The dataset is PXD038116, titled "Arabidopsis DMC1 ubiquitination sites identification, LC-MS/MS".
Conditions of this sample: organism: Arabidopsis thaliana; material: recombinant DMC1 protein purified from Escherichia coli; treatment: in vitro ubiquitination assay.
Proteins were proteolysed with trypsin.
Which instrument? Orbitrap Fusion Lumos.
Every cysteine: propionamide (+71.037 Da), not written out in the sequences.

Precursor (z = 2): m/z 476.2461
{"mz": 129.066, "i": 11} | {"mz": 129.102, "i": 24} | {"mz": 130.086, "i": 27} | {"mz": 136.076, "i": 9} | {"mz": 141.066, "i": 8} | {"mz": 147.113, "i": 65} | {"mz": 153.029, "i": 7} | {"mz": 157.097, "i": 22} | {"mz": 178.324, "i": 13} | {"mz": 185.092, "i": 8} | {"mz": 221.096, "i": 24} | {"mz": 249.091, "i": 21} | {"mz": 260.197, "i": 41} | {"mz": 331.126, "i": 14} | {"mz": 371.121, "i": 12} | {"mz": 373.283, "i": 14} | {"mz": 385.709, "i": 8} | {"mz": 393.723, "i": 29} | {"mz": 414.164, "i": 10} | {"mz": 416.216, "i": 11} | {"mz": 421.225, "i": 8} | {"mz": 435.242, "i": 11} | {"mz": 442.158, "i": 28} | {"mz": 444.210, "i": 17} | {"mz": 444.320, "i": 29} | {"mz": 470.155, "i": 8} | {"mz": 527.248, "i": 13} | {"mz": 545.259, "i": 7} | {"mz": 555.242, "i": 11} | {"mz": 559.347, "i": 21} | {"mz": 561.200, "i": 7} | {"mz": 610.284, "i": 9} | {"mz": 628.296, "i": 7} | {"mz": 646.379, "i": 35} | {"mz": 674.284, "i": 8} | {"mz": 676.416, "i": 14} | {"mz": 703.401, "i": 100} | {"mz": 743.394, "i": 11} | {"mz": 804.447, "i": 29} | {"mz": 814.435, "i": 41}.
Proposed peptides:
#1 M[Oxidation]TGSDALIK, probability 99%
Mass error: +3.5 ppm
Measured neutral mass: 950.478 Da
Peak labels: 129.10 is y_1-18, 130.09 is y_1-17, 147.11 is y_1, 185.09 is b_2-64, 221.10 is a_2, 249.09 is b_2, 260.20 is y_2, 331.13 is int(GSDA), 373.28 is y_3, 393.72 is y_8-18(2+), 444.32 is y_4, 559.35 is y_5, 561.20 is b_6-18, 628.30 is b_7-64, 646.38 is y_6, 674.28 is b_7-18, 703.40 is y_7, 804.45 is y_8